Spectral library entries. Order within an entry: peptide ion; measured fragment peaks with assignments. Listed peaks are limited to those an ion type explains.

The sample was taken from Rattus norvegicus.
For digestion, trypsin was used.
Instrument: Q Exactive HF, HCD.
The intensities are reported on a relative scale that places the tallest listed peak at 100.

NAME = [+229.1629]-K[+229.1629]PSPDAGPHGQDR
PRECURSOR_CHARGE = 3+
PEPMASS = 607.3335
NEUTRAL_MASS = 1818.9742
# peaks
110.072 14% (H immonium) / 158.093 10% (y1-NH3) / 175.119 100% (y1) / 230.172 54% (tag ion) / 294.218 52% (b1++) /
342.743 7% (b2++) / 355.169 10% (y6++) / 386.262 30% (b3++) / 419.203 29% (y8++) / 475.226 19% (y4) /
492.300 94% (b5++) / 525.242 21% (y10++) / 556.330 20% (b7++) / 587.431 28% (b1) / 601.328 11% (parent-H2O+++) /
601.662 18% (parent-NH3+++) / 709.341 11% (y6) / 766.356 19% (y7) / 823.440 41% (b12++) / 837.396 81% (y8) /
983.599 21% (b5) / 1049.475 20% (y10) / 1233.553 55% (y12)
//
Confidence: 0.99